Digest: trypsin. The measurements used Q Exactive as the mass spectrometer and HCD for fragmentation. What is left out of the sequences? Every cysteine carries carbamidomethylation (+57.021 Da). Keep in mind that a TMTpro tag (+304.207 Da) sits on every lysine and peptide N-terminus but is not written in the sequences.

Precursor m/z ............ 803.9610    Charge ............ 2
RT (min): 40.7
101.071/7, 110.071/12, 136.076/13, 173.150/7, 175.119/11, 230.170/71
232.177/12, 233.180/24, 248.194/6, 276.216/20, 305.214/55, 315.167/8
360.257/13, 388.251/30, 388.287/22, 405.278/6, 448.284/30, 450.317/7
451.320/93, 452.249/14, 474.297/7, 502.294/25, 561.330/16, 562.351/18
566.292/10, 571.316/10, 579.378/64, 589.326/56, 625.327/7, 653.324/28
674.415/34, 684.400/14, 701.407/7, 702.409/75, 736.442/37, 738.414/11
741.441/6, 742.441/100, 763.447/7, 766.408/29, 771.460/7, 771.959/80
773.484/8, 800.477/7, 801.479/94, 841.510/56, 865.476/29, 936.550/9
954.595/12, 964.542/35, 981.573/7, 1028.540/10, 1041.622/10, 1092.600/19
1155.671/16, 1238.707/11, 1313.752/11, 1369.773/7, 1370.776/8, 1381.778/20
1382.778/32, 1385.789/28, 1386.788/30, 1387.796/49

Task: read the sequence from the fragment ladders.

The 2+ precursor ion, m/z 803.9610, has neutral mass 1605.907 Da.

From the C-terminus, the y series, with water plus one proton (19.018) as its origin:
y1 451.320: +432.302 = K(+304.21)
y2 579.378: +128.058 = Q
y3 742.441: +163.063 = Y
y4 841.510: +99.069 = V
y5 954.595: +113.085 = L/I
y6 1041.622: +87.027 = S
y7 1155.671: +114.049 = N
Final y -> MH+: 451.24 = M(+15.99) with the terminal +304.21

b ladder, starting at 1.007 for a proton, read from the N-terminus:
b1 452.249: +451.242 = M(+15.99) with the terminal +304.21
b2 566.292: +114.043 = N
b3 653.324: +87.032 = S
b4 766.408: +113.084 = L/I
b5 865.476: +99.068 = V
b6 1028.540: +163.064 = Y
Going from the last b ion to the whole peptide (MH+ minus water): 560.36 = perhaps K(+304.21) + Q (order unknown)

Sequence matched: M[Oxidation]NSIVYQK (theoretical mass 1605.905 Da). These steps cannot tell L from I.

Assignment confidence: almost certain
Fragment matches:
- 101.07: immonium Q
- 136.08: immonium Y
- 305.21: whole tag
- 315.17: int NSI
- 451.32: y1
- 452.25: b1
- 502.29: b2-CH4SO
- 562.35: y2-NH3
- 566.29: b2
- 579.38: y2
- 589.33: b3-CH4SO
- 625.33: a3
- 653.32: b3
- 702.41: b4-CH4SO
- 738.41: a4
- 742.44: y3
- 766.41: b4
- 771.96: p-CH4SO^2
- 801.48: b5-CH4SO
- 841.51: y4
- 865.48: b5
- 954.60: y5
- 964.54: b6-CH4SO
- 1028.54: b6
- 1041.62: y6
- 1092.60: b7-CH4SO
- 1155.67: y7